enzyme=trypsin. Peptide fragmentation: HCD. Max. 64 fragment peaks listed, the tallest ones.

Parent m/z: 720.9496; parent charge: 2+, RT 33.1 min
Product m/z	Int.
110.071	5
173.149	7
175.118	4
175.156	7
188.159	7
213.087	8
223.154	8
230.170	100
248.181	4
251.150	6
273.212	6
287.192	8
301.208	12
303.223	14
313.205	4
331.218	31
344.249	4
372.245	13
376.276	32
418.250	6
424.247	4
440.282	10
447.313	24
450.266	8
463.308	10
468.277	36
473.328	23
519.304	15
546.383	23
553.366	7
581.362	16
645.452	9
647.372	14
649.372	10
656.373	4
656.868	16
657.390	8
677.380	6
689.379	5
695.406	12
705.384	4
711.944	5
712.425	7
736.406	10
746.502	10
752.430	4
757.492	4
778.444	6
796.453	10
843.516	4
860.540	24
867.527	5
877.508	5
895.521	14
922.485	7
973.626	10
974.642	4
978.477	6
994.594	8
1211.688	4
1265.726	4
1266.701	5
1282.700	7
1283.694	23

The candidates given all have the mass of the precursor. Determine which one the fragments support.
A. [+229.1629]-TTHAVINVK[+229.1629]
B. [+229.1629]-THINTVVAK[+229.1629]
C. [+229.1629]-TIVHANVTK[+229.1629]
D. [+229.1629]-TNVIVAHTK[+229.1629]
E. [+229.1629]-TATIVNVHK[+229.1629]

Answer: B

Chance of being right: 0.99
Marked peaks: y(1) +K[+229.1629] = 376.276 | y(2) +A = 447.313 | y(3) +V = 546.383 | y(4) +V = 645.452 | y(5) +T = 746.502 | y(6) +N = 860.540 | y(7) +I = 973.626 | b(1) +[+229.1629]-T = 331.218 | b(2) +H = 468.277 | b(3) +I = 581.362 | b(4) +N = 695.406 | b(5) +T = 796.453 | b(6) +V = 895.521 | b(7) +V = 994.594 | y(6)-NH3 = 843.516 | b(2)-H2O = 450.266 | b(5)-H2O = 778.444 | b(6)-H2O = 877.508 | a(1) = 303.223 | a(2) = 440.282 | a(3) = 553.366 | a(6) = 867.527 | parent-H2O++ = 711.944 | int HI-CO = 223.154 | int HI = 251.150 | imm. H = 110.071 | whole tag = 230.170
Likely also present: [+229.1629]-TSTWSGESK[+229.1629], charge 2, m/z 720.89; its peaks: b(2) = 418.250 | y(2) = 463.308 | y(4) = 649.372 | y(5) = 736.406 | y(6) = 922.485 | b(7) = 978.477